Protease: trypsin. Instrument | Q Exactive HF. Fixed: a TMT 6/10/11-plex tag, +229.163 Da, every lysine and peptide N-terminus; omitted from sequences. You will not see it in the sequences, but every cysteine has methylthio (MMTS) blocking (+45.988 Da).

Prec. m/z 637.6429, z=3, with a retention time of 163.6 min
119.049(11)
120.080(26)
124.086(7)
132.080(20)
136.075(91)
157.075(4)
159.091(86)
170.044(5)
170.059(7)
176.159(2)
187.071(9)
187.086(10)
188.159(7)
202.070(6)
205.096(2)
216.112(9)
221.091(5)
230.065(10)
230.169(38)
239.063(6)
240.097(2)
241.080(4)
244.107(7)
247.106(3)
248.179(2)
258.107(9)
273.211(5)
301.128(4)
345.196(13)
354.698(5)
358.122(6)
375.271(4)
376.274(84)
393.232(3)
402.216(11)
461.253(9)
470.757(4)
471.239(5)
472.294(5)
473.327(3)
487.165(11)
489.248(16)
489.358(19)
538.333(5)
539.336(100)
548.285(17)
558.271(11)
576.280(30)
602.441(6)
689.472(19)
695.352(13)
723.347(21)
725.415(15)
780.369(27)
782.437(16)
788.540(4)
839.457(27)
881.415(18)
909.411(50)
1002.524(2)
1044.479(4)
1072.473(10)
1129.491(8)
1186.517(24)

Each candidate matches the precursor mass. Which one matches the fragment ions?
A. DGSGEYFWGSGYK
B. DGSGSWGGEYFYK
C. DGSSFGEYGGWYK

Selected: C, DGSSFGEYGGWYK. How many b and y ions match? 5 for A, 5 for B and 16 for C.

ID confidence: 90%
What each peak is: 376.274 -> y1, 539.336 -> y2, 725.415 -> y3, 782.437 -> y4, 839.457 -> y5, 1002.524 -> y6, 345.196 -> b1, 402.216 -> b2, 489.248 -> b3, 576.280 -> b4, 723.347 -> b5, 780.369 -> b6, 909.411 -> b7, 1072.473 -> b8, 1129.491 -> b9, 1186.517 -> b10, 354.698 -> y3-NH3++, 471.239 -> b3-H2O, 558.271 -> b4-H2O, 461.253 -> a3, 548.285 -> a4, 695.352 -> a5, 881.415 -> a7, 1044.479 -> a8, 187.071 -> internal GE, 205.096 -> internal FG, 216.112 -> internal GW-CO, 221.091 -> internal YG, 244.107 -> internal GW, 301.128 -> internal GGW, 120.080 -> immonium F, 136.075 -> immonium Y, 159.091 -> immonium W, 230.169 -> intact tag